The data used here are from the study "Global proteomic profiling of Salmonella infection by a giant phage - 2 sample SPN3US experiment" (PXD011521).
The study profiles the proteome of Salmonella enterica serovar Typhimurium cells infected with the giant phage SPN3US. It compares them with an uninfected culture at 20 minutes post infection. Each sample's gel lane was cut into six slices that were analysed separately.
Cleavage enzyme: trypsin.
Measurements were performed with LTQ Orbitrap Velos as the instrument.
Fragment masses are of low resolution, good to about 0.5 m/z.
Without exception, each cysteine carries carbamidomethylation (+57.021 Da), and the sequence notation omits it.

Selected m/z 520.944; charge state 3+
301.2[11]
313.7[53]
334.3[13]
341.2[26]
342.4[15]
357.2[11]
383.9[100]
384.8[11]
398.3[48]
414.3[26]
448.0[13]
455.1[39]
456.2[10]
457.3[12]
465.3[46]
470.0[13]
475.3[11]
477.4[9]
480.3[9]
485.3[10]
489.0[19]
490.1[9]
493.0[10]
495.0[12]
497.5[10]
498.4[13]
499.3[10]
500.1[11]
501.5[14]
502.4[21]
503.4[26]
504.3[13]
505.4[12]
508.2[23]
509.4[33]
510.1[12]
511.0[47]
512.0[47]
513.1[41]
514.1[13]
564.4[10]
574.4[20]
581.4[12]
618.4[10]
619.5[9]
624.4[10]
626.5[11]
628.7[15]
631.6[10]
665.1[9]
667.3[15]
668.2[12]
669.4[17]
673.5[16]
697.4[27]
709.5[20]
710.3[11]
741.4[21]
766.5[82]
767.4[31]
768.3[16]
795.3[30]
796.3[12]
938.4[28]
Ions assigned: y3 357.2, y8²⁺ 383.9, b7²⁺ 398.3, y4 414.3, y9²⁺ 448.0, b4 455.1, b4 13C 456.2, b9²⁺ 475.3, b11²⁺ 574.4, y12²⁺ 618.4, b6 667.3, y7 669.4, y8 766.5, y8 13C 767.4, b7 795.3, b7 13C 796.3
Candidates, best first:
- [+26.0157]-EGIEPDQPGVVGPIK (strong)
Calculated monoisotopic mass: 1559.8195 Da
Bonds covered: 8 of 14
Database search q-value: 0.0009
Order not fixed by the main ion series: E1-I3, P5-D6, P13-K15